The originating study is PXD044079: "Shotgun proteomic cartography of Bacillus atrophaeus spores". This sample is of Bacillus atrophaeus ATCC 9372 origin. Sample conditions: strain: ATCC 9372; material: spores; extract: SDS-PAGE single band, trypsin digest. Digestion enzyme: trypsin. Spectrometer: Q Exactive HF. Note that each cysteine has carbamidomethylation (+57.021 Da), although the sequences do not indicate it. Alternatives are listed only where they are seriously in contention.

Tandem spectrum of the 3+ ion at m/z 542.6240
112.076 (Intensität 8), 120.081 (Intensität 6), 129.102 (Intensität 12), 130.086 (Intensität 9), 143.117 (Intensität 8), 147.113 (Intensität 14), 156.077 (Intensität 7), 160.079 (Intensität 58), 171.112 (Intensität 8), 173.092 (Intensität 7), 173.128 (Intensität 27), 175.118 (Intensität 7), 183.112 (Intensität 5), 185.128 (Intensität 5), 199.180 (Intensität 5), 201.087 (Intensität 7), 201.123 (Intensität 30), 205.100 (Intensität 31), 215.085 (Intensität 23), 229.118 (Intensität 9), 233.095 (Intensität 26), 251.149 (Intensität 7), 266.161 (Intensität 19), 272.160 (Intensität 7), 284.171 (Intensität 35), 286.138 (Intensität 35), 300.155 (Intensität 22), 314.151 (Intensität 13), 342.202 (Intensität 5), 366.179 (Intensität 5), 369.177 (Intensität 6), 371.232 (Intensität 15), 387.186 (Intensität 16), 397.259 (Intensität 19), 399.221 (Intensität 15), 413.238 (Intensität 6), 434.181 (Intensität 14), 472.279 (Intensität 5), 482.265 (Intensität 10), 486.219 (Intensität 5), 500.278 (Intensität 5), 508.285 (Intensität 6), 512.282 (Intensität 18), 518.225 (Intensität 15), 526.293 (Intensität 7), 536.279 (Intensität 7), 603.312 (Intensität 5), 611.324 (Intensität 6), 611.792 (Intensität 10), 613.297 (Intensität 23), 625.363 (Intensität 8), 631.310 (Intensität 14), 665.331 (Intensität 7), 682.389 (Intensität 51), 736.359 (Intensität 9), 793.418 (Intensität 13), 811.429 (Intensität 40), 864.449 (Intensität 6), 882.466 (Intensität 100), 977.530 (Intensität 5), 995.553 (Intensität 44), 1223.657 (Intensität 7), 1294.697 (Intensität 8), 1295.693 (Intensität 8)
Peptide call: MTVADIIAEGLDIHK
Est. probability: 0.99
Modifications: none; Calculated monoisotopic mass: 1624.8494 Da; Intensity explained: 79%; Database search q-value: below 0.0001; Organism: Bacillus atrophaeus; Observed mass: 1624.850 Da; Order not fixed by the main ion series: M1-T2
Marked peaks:
ion	m/z
y1-H2O	129.102
y1-NH3	130.086
internal VA-CO	143.117
y1	147.113
internal VA	171.112
internal AE-CO	173.092
internal TV-CO	173.128
internal TV-H2O	183.112
internal IA	185.128
internal AE	201.087
internal TV	201.123
a2	205.100
b2-H2O	215.085
internal DI	229.118
b2	233.095
internal IH	251.149
y2-H2O	266.161
internal TVA	272.160
y2	284.171
internal VAD	286.138
internal ADI	300.155
b3-H2O	314.151
internal DII	342.202
internal DIH	366.179
internal TVAD	387.186
y3	397.259
internal VADI	399.221
internal ADII	413.238
y4	512.282
b5	518.225
a6	603.312
b6-H2O	613.297
y5	625.363
b6	631.310
y6	682.389
y7-H2O	793.418
y7	811.429
y8-H2O	864.449
y8	882.466
y9-H2O	977.530
y9	995.553
y11	1223.657
y12	1294.697
y12 13C	1295.693